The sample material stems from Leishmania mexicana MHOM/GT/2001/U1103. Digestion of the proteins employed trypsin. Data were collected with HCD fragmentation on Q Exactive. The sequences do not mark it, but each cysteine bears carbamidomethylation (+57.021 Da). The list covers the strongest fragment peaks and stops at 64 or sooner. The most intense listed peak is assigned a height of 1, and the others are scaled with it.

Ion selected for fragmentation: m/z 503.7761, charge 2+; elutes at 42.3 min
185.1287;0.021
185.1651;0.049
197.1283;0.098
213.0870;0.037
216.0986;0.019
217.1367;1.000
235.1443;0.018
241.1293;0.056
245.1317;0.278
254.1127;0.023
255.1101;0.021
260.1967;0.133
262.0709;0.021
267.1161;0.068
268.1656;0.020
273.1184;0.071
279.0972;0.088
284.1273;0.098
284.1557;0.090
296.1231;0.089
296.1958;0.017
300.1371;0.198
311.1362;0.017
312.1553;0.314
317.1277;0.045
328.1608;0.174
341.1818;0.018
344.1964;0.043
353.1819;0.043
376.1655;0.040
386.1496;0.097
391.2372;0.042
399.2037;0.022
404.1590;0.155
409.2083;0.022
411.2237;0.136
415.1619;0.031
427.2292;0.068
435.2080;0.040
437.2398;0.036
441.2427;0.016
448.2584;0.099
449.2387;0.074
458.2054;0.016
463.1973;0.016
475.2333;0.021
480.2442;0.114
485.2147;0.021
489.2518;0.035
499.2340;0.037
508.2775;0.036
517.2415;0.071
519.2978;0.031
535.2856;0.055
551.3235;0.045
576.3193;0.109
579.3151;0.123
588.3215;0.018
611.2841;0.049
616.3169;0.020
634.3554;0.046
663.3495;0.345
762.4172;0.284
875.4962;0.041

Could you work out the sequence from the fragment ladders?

The precursor m/z of 503.7761 at charge 2+ translates to a neutral mass of 1005.538 Da.

Series: y; read from: C-terminus; start: water plus a proton (19.018):
y2 260.1967: +241.1789 = a gap consistent with K + L/I
y3 391.2372: +131.0405 = M
y4 448.2584: +57.0212 = G
y5 519.2978: +71.0394 = A
y6 576.3193: +57.0215 = G
y7 663.3495: +87.0302 = S
y8 762.4172: +99.0677 = V
y9 875.4962: +113.0790 = L/I
From the final y ion to the whole peptide (MH+): 131.05 = M

b series (read from the N-terminus; start 1.007, a proton):
b2 245.1317: +244.1244 = a gap consistent with F + P, or L/I + M
b3 344.1964: +99.0647 = V
b ion 616.3169: +272.1205 = a stretch of undetermined residues
Spacing between the final b ion and MH+ minus water: 372.22 = a stretch of undetermined residues

These singly charged ions give only part of the sequence: MLVSGAGM<gap 241.1789>. Any L could be I.

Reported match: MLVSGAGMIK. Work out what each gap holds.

241.1789 Da is IK, whose residues add up to 241.179.
The whole peptide comes to 1005.535 Da, against 1005.538 measured.

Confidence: almost certain, 99%
Annotation: [(216.0986, "internal-SGA"), (217.1367, "a2"), (245.1317, "b2"), (260.1967, "y2"), (273.1184, "internal-SGAG"), (317.1277, "internal-GAGM"), (344.1964, "b3"), (391.2372, "y3"), (448.2584, "y4"), (519.2978, "y5"), (576.3193, "y6"), (588.3215, "a7"), (616.3169, "b7"), (663.3495, "y7"), (762.4172, "y8"), (875.4962, "y9")]